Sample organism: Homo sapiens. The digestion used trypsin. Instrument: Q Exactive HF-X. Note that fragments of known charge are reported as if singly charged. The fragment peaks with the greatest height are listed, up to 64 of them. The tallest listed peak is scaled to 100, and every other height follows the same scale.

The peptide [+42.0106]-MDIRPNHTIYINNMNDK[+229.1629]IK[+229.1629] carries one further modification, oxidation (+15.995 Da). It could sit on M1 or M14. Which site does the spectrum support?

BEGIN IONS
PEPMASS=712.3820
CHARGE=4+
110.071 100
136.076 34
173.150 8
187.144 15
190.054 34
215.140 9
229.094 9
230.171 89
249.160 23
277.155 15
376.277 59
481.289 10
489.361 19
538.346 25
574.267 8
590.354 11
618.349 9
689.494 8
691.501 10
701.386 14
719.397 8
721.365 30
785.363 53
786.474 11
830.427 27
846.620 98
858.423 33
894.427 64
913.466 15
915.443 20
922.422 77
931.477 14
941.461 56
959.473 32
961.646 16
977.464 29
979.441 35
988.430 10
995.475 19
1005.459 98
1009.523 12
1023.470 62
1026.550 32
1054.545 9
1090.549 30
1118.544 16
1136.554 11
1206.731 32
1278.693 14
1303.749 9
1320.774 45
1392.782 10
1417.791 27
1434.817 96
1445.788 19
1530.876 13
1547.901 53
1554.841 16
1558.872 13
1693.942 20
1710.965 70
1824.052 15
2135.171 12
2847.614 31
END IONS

The modification sits at M1, so the peptide is [+42.0106]-M[+15.9949]DIRPNHTIYINNMNDK[+229.1629]IK[+229.1629]. M1 accounts for b_7 at 922.422, y_8 at 1434.817 and y_10 at 1710.965, which M14 cannot do.

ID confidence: 99%
Marked peaks: [(110.07, "immonium H"), (136.08, "immonium Y"), (187.14, "int. TI-CO"), (190.05, "b_1"), (215.14, "int. TI"), (229.09, "int. NN"), (230.17, "intact tag"), (249.16, "int. IY-CO"), (277.16, "int. IY"), (376.28, "y_1"), (481.29, "int. IRPN"), (489.36, "y_2"), (538.35, "y_5²⁺"), (574.27, "b_4"), (721.37, "b_6-CH4SO"), (785.36, "b_6"), (846.62, "y_3"), (858.42, "b_7-CH4SO"), (894.43, "a_7"), (922.42, "b_7"), (959.47, "b_8-CH4SO"), (961.65, "y_4"), (995.48, "a_8"), (1005.46, "b_8-H2O"), (1023.47, "b_8"), (1118.54, "b_9-H2O"), (1136.55, "b_9"), (1206.73, "y_6"), (1303.75, "y_7-NH3"), (1320.77, "y_7"), (1417.79, "y_8-NH3"), (1434.82, "y_8"), (1530.88, "y_9-NH3"), (1547.90, "y_9"), (1693.94, "y_10-NH3"), (1710.97, "y_10"), (1824.05, "y_11")]